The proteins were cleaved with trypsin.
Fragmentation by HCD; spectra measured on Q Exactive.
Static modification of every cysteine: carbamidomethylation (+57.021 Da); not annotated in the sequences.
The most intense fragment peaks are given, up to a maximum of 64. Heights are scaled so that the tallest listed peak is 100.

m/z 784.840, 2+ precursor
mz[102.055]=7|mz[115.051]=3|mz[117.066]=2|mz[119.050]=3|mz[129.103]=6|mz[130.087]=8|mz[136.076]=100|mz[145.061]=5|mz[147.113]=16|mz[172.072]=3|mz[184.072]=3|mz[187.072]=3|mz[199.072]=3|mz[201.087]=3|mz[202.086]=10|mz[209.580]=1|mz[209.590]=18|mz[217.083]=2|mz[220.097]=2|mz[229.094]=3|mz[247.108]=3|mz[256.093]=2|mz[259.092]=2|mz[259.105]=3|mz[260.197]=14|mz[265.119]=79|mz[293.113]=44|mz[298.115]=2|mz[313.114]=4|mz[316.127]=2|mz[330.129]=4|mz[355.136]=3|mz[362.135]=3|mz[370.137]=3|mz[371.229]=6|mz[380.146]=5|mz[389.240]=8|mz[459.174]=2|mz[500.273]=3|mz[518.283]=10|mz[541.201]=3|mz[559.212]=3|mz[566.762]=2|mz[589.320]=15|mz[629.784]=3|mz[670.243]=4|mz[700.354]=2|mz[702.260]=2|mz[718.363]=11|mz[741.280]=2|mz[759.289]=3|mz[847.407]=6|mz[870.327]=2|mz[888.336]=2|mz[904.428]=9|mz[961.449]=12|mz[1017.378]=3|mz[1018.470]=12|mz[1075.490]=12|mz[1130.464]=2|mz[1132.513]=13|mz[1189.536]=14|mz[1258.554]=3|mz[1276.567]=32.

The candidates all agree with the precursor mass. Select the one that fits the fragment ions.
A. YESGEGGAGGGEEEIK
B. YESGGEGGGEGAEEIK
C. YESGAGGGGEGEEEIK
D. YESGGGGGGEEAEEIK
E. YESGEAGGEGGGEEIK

Option D: YESGGGGGGEEAEEIK. Matching b and y ions: 10 for A, 12 for B, 10 for C, 17 for D and 10 for E.

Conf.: confident
Matched peaks: [(136.076, "imm(Y)"), (265.119, "a(2)"), (293.113, "b(2)"), (1276.567, "y(14)"), (147.113, "y(1)"), (589.320, "y(5)"), (260.197, "y(2)"), (1189.536, "y(13)"), (1132.513, "y(12)"), (1018.470, "y(10)"), (961.449, "y(9)"), (1075.490, "y(11)"), (718.363, "y(6)"), (518.283, "y(4)"), (904.428, "y(8)"), (130.087, "y(1)-NH3"), (389.240, "y(3)"), (102.055, "imm(E)"), (129.103, "y(1)-H2O"), (371.229, "y(3)-H2O"), (847.407, "y(7)"), (145.061, "SG internal"), (380.146, "b(3)"), (330.129, "EEA internal"), (259.105, "SGGG internal"), (115.051, "GG internal"), (199.072, "ES-H2O internal"), (500.273, "y(4)-H2O"), (229.094, "GGGG internal"), (629.784, "y(14)-H2O++"), (1258.554, "y(14)-H2O"), (172.072, "GGG internal"), (187.072, "GE internal"), (201.087, "EA internal"), (362.135, "b(3)-H2O"), (459.174, "EEAE internal"), (217.083, "ES internal"), (700.354, "y(6)-H2O"), (117.066, "SG-CO internal"), (566.762, "y(12)++"), (259.092, "EE internal")]